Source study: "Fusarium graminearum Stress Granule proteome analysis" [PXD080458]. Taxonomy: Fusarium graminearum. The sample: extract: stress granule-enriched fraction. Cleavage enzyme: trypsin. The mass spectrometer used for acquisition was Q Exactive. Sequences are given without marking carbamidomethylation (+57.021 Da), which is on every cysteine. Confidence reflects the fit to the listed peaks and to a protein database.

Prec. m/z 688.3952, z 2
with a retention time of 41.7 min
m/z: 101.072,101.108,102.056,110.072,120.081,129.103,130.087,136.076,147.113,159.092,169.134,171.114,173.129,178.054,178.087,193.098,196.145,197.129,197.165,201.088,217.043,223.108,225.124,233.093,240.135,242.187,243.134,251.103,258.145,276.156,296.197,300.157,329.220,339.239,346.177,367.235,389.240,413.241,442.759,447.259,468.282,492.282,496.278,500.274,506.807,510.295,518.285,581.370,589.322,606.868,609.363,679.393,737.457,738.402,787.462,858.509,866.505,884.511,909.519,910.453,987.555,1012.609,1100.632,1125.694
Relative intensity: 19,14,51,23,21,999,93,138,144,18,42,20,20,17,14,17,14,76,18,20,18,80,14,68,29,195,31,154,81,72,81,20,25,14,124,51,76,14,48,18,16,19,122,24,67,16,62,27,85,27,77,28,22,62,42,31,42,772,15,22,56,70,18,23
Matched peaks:
| m/z | ion |
|---|---|
| 101.108 | Imm-K |
| 102.056 | Imm-E |
| 129.103 | y1-H2O |
| 130.087 | y1-NH3 |
| 136.076 | Imm-Y |
| 147.113 | y1 |
| 169.134 | int(PV-CO) |
| 171.114 | int(VA) |
| 197.129 | int(PV) |
| 201.088 | int(AE) |
| 223.108 | a2 |
| 225.124 | int(EL-H2O) |
| 233.093 | b2-H2O |
| 242.187 | int(LK) |
| 243.134 | int(EL) |
| 251.103 | b2 |
| 258.145 | y2-H2O |
| 276.156 | y2 |
| 296.197 | int(PVV) |
| 300.157 | int(VAE) |
| 329.220 | int(SLK) |
| 339.239 | int(LKP) |
| 346.177 | b3-H2O |
| 367.235 | int(PVVA) |
| 389.240 | y3 |
| 413.241 | int(VAEL) |
| 442.759 | y8++ |
| 492.282 | b4 |
| 496.278 | int(PVVAE) |
| 500.274 | y4-H2O |
| 506.807 | y9++ |
| 518.285 | y4 |
| 589.322 | y5 |
| 606.868 | y11++ |
| 609.363 | int(PVVAEL) |
| 679.393 | precursor-H2O++ |
| 858.509 | b8 |
| 866.505 | y8-H2O |
| 884.511 | y8 |
| 987.555 | b9 |
| 1012.609 | y9 |
| 1100.632 | b10 |
| 1125.694 | y10 |
Top candidate: YSLKPVVAELEK (99%)
Chemical formula: C64H106N14O19
Calculated monoisotopic mass: 1374.7759 Da
Matched intensity: 90%
Backbone bonds with an ion: 9 of 11
Precursor neutral mass: 1374.776 Da
Order taken from the database: P5-V7